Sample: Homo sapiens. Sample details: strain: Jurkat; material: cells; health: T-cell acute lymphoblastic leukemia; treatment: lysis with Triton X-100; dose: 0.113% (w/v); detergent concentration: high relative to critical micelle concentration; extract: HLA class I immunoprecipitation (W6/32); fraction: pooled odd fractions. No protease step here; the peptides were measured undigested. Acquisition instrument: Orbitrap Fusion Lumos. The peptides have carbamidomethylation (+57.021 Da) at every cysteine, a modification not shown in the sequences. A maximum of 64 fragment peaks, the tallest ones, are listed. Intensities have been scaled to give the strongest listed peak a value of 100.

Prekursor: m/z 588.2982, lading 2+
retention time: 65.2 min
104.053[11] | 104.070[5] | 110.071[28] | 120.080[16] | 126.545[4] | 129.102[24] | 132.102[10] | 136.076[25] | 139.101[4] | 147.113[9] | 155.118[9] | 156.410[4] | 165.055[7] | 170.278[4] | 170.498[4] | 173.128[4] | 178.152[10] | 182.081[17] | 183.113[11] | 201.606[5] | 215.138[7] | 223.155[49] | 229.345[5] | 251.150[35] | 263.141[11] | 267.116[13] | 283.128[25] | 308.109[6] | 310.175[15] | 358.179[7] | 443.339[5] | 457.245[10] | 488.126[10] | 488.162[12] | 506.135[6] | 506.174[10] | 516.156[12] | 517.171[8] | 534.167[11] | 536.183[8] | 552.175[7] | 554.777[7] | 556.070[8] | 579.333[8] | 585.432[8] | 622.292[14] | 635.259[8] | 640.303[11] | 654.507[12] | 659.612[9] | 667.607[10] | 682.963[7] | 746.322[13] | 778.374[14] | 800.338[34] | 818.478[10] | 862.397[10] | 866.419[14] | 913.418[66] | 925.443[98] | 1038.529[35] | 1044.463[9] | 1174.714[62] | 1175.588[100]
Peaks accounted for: imm. H = 110.071 | imm. F = 120.080 | y1-H2O+ = 129.102 | imm. Y = 136.076 | y1+ = 147.113 | a2+ = 223.155 | b2+ = 251.150 | y2+ = 310.175 | y3+ = 457.245 | y6+ = 778.374 | b7+ = 866.419 | y7+ = 925.443 | y8+ = 1038.529 | precursor+ = 1175.588
Suggested sequence: HIFSSFFYK
ID confidence: very strong
PTMs: none; Chemical formula: C60H78N12O13; Calculated mass: 1174.5811 Da; Precursor error: +0.6 ppm; Order taken from the database: S4-F6